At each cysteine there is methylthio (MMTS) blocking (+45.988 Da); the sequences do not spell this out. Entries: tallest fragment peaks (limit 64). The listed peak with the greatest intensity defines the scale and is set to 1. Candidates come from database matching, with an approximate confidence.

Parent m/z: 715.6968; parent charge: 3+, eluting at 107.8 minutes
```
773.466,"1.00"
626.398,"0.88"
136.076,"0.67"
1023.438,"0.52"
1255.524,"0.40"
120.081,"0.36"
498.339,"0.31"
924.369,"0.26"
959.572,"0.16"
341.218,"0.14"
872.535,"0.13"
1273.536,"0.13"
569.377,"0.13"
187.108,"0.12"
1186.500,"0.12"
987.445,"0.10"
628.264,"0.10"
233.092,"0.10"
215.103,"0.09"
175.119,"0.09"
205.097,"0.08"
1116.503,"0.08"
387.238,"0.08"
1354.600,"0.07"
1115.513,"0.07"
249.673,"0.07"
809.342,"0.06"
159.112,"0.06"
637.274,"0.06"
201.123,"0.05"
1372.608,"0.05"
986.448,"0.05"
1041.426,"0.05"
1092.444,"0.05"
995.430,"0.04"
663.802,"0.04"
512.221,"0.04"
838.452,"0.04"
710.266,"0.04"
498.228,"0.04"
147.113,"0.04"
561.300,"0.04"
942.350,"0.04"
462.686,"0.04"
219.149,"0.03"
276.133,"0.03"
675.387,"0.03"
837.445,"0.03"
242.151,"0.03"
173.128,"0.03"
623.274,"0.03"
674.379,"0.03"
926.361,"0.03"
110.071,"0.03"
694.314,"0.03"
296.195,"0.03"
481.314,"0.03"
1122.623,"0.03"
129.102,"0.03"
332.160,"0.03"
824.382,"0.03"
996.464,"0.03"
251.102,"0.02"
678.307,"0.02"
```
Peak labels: 175.119 is y1 +R, 498.339 is y4 +PIL, 249.673 is y4^2, 569.377 is y5 +A, 626.398 is y6 +G, 773.466 is y7 +F, 387.238 is y7^2, 872.535 is y8 +V, 959.572 is y9 +S, 1122.623 is y10 +Y, 215.103 is b2 +DV, 623.274 is b6, 694.314 is b7 +A, 809.342 is b8 +D, 924.369 is b9 +D, 462.686 is b9^2, 1023.438 is b10 +V, 512.221 is b10^2, 1186.500 is b11 +Y, 1273.536 is b12 +S, 637.274 is b12^2, 1372.608 is b13 +V, 481.314 is y4-NH3, 1255.524 is b12-H2O, 628.264 is b12-H2O^2, 1354.600 is b13-H2O, 187.108 is a2, 205.097 is int FG, 233.092 is int YS-H2O, 251.102 is int YS, 276.133 is int FGA, 110.071 is immonium H, 120.081 is immonium F, 136.076 is immonium Y
Proposed sequence: DVVGDHADDVYSVFGAPILR (prob. 99%)
Chemical formula: C96H145N25O31; Intensity explained: 82%; Order taken from the database: D1-V2, V3-H6, P17-L19
Probable co-eluting peptide: LSIQCYLSALDR/2 at m/z 714.36, with 201.123 is b2, 561.300 is y5, 674.379 is y6, 837.445 is y7, 986.448 is y8

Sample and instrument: Sample source (organism): Rattus norvegicus. Sample details: strain: BXH6 recombinant inbred; material: liver; genotype: Tuft1 nonsense mutant. Proteins were subjected to digestion with trypsin. Note that the data were acquired on Orbitrap Exploris 480 with HCD fragmentation.